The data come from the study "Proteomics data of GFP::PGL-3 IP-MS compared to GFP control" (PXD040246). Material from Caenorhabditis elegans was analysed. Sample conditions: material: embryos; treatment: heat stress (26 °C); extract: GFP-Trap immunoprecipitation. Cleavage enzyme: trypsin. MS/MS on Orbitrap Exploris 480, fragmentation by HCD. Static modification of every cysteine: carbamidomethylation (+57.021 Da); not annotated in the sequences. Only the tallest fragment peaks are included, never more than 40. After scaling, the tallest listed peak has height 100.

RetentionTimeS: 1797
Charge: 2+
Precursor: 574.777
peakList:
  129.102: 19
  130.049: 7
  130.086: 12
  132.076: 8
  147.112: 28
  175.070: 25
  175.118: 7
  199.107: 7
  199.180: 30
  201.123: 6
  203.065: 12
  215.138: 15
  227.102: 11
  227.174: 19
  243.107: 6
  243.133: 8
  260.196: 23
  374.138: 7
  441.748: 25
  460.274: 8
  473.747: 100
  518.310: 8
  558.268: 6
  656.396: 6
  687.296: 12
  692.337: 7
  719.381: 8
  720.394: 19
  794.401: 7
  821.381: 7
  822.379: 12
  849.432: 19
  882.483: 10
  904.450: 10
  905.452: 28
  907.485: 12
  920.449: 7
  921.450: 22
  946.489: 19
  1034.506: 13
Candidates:
1) DSPEM(+15.99)LAEIK, probability 99%
Modifications: oxidation on M5
Elemental formula: C48H81N11O19S
Protein: Centromere/kinetochore protein zw10 homolog (czw-1, Q19642)
Location: 74-83
Taxon: Caenorhabditis elegans
Fragment ions:
129.102 → y1-H2O
130.086 → y1-NH3
147.112 → y1
175.070 → a2
199.107 → int. PE-CO
203.065 → b2
215.138 → int. EI-CO
227.102 → int. PE
243.133 → int. EI
260.196 → y2
374.138 → int. PEM(+15.99)
441.748 → y8-CH4SO^2
460.274 → y4
473.747 → y8^2
656.396 → y6-CH4SO
687.296 → int. PEM(+15.99)LAE
720.394 → y6
849.432 → y7
882.483 → y8-CH4SO
946.489 → y8